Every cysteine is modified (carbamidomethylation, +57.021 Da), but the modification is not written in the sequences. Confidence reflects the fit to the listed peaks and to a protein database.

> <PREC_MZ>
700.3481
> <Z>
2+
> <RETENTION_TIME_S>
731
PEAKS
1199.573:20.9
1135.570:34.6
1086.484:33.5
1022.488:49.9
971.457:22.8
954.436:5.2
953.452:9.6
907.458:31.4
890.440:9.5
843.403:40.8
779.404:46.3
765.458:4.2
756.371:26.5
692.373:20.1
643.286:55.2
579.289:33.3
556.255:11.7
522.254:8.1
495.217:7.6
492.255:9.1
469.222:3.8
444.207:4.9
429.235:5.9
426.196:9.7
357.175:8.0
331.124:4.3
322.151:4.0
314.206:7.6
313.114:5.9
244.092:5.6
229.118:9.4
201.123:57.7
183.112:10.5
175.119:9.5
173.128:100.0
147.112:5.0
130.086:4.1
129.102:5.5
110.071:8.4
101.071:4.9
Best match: SILDQSISSFM(+15.99)R
Chance of being right: 0.99
Formula: C59H98N16O21S
Mass error: +0.2 ppm
Bonds covered: 10 of 11
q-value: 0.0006
Precursor neutral mass: 1398.682 Da
Residues the ladder does not order: S1-I2
Peak identities: {"immonium Q": 101.071, "a2": 173.128, "y1": 175.119, "b2-H2O": 183.112, "b2": 201.123, "LD internal": 229.118, "DQ internal": 244.092, "DQS-H2O internal": 313.114, "b3": 314.206, "y2": 322.151, "DQS internal": 331.124, "LDQ internal": 357.175, "b4": 429.235, "LDQS internal": 444.207, "y3": 469.222, "y4-CH4SO": 492.255, "y4": 556.255, "y5-CH4SO": 579.289, "y5": 643.286, "y6-CH4SO": 692.373, "y6": 756.371, "y7-CH4SO": 779.404, "y7": 843.403, "y8-CH4SO": 907.458, "y8-H2O": 953.452, "y8-NH3": 954.436, "y8": 971.457, "y9-CH4SO": 1022.488, "y9": 1086.484, "y10-CH4SO": 1135.570, "y10": 1199.573}

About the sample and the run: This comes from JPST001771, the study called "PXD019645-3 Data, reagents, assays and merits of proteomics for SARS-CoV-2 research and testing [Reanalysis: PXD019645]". The sample: material: cells. Protease for the digest: trypsin. Instrument used: Orbitrap Fusion Lumos.